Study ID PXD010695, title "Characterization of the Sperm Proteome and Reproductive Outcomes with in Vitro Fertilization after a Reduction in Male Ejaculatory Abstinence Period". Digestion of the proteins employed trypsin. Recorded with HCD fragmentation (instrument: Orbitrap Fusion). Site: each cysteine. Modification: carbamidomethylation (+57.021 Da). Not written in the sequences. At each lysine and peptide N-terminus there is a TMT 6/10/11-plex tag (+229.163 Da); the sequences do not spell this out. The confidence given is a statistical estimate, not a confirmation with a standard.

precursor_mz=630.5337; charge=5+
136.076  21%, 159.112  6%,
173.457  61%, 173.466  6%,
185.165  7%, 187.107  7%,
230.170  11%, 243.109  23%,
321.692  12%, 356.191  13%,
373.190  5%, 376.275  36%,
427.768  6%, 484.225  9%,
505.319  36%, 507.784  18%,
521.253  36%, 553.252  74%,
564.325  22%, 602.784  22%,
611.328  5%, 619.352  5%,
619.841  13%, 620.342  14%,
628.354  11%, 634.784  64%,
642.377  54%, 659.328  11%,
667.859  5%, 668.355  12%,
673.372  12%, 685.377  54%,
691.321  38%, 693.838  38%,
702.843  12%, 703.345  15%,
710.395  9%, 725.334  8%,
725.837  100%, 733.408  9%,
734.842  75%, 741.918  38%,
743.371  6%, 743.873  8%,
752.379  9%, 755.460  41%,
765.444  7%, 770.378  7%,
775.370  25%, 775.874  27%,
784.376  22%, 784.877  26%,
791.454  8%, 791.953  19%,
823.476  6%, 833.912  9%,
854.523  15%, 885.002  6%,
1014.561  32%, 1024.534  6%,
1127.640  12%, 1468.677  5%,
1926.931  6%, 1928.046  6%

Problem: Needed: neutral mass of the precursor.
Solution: 3147.632 Da, i.e. (m/z − 1.00728) × 5.

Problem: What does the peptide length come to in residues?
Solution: A total of 22 residues.

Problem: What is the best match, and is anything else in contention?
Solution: RM(ox)PCAEDYLSVVLNQLCVLHEK
Estimated confidence: 99%
Could also be: none in contention

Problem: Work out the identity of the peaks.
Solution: 136.08 Y immonium, 159.11 internal SV-CO, 187.11 internal SV, 230.17 tag ion, 243.11 internal NQ, 321.69 y3++, 356.19 internal LNQ, 373.19 internal LCV, 376.28 y1+, 427.77 y5++, 505.32 y2+, 507.78 y6++, 553.25 b7++, 564.33 y7++, 619.35 y8-H2O++, 619.84 y8-NH3++, 620.34 y8-NH3++ 13C, 628.35 y8++, 634.78 b8++, 642.38 y3+, 685.38 y9++, 691.32 b9++, 725.84 b10-H2O++, 733.41 y10-NH3++, 734.84 b10++, 741.92 y10++, 755.46 y4+, 775.37 b11-H2O++, 775.87 b11-H2O++ 13C, 784.38 b11++, 784.88 b11++ 13C, 791.45 y11++, 833.91 b12++, 854.52 y5+, 1014.56 y6+, 1127.64 y7+, 1468.68 b10+

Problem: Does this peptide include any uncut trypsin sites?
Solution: 1, after R1.